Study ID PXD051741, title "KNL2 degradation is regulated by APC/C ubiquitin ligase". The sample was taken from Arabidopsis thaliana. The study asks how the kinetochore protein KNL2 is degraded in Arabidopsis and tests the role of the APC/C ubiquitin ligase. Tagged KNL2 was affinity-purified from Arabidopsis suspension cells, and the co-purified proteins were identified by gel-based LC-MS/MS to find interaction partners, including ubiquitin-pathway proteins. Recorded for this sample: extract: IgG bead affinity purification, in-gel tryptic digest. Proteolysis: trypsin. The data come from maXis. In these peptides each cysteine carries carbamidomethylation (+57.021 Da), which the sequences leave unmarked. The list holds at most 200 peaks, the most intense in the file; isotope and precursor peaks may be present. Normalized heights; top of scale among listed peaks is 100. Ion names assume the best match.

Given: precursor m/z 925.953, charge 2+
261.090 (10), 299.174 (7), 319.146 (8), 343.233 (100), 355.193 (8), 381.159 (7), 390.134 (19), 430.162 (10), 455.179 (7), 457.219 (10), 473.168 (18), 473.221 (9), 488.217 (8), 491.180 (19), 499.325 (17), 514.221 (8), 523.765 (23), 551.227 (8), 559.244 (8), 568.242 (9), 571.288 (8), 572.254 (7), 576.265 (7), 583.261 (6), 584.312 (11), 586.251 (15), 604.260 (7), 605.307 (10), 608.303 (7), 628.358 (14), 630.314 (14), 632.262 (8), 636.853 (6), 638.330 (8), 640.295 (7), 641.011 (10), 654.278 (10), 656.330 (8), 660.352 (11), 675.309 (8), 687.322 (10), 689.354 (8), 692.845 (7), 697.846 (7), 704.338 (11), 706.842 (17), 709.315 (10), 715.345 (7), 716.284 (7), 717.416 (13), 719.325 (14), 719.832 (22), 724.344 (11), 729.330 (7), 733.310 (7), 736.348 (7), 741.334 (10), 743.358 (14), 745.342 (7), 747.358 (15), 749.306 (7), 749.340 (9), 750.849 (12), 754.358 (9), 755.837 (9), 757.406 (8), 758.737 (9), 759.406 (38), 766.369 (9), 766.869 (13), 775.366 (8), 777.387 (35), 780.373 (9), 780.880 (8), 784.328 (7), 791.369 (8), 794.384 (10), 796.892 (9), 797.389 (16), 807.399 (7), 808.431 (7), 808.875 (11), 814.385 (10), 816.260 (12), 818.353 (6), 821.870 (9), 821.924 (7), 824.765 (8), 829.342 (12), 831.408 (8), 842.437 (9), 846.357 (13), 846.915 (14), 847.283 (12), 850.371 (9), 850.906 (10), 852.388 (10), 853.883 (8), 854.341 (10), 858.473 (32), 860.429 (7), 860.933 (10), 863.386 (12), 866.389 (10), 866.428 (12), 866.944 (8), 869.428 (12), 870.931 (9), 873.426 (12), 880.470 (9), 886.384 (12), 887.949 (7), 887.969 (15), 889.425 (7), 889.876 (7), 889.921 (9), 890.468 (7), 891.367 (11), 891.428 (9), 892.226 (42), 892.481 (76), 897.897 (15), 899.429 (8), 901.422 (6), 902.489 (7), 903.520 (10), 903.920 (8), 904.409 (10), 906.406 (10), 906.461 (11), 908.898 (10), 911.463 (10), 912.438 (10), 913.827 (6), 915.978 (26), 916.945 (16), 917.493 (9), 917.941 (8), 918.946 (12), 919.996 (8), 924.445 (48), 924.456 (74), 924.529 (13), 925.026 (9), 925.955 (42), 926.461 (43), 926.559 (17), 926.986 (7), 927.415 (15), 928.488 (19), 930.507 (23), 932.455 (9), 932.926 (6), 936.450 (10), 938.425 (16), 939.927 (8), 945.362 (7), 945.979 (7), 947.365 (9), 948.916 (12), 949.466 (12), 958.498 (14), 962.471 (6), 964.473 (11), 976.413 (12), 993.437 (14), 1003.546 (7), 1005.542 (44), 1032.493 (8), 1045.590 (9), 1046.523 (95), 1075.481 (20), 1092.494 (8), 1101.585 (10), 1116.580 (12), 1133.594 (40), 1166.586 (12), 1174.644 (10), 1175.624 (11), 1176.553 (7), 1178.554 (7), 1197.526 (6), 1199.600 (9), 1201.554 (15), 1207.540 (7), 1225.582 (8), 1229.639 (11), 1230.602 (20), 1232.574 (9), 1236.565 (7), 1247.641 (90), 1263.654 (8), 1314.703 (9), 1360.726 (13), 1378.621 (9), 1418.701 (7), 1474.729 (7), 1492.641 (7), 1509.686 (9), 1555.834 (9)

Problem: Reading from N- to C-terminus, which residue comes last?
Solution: Lysine, written K.

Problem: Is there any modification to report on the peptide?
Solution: No reportable modification.

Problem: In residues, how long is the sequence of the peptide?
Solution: Residues: 16.

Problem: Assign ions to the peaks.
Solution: y3 +PVK at 343.23, y5 +GV at 499.33, y6 +E at 628.36, y7 +M at 759.41, y8 +V at 858.47, y9 +F at 1005.54, y10 +Q at 1133.59, y11 +N at 1247.64, y12 +L at 1360.73, y15 2+ +EET at 860.43, b2 +ME at 261.09, b3 +E at 390.13, b4 +T at 491.18, b5 +L at 604.26, b7 +NQ at 846.36, b8 +F at 993.44, b9 +V at 1092.49, y10-NH3 at 1116.58, y11-H2O at 1229.64, y11-NH3 at 1230.60, b4-H2O at 473.17, b5-H2O at 586.25, b7-NH3 at 829.34, b8-NH3 at 976.41, b9-NH3 at 1075.48, a5 at 576.27, p-H2O 2+ at 916.95, p 2+ at 925.96, internal EETL at 473.22, y15 2+ 13C at 860.93, p 2+ 13C at 926.46

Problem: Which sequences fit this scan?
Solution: MEETLNQFVMEGVPVK (confident, 99%)

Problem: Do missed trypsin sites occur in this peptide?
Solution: Count: 0.

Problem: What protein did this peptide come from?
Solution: Pentatricopeptide repeat-containing protein At4g01990, mitochondrial (At4g01990, Q93WC5), residues 56 to 71 (not unique: other genes encoding it, 1).

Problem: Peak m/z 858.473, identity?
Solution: Peak at m/z 858.473, assigned y8: the last 8 residues (VMEGVPVK), charge 1+.